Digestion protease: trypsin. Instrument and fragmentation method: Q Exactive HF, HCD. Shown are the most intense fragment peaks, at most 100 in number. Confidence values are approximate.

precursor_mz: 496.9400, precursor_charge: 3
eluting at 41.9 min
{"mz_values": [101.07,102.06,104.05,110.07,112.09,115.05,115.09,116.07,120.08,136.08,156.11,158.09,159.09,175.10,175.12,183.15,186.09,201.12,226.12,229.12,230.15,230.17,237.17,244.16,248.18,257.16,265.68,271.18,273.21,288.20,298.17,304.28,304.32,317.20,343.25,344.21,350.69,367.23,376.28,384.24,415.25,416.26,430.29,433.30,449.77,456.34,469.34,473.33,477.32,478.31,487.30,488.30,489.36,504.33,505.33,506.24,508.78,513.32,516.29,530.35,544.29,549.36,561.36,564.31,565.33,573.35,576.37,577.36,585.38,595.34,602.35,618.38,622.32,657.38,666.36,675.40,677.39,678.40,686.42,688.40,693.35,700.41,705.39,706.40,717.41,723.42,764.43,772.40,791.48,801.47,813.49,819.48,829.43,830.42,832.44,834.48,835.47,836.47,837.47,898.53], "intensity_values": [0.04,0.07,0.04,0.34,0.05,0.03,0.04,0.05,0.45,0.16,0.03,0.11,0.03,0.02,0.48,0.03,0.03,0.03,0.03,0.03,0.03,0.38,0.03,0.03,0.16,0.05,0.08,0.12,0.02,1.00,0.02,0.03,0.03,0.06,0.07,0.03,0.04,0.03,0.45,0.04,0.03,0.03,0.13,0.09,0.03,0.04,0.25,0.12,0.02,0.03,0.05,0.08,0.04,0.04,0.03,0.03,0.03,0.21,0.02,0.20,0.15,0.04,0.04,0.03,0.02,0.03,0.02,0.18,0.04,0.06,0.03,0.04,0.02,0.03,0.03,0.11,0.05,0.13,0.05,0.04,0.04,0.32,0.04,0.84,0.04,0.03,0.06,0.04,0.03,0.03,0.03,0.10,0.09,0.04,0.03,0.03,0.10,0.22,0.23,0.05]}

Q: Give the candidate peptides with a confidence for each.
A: [TMT6plex]-NAELDGFPQLR [secure]

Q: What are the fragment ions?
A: 175.12 = y1 | 288.20 = y2 | 416.26 = y3 | 513.32 = y4 | 257.16 = y4++ | 717.41 = y6 | 832.44 = y7 | 344.21 = b1 | 415.25 = b2 | 544.29 = b3 | 657.38 = b4 | 772.40 = b5 | 829.43 = b6 | 158.09 = y1-NH3 | 271.18 = y2-NH3 | 350.69 = y6-NH3++ | 516.29 = a3 | 101.07 = immonium Q | 102.06 = immonium E | 112.09 = immonium R-NH3 | 120.08 = immonium F | 230.17 = intact tag

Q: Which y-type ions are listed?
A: y1, y2, y3, y4, y6 and y7.

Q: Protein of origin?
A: Kinase suppressor of ras 2 (Ksr2, M0RBD3), residues 83 to 93.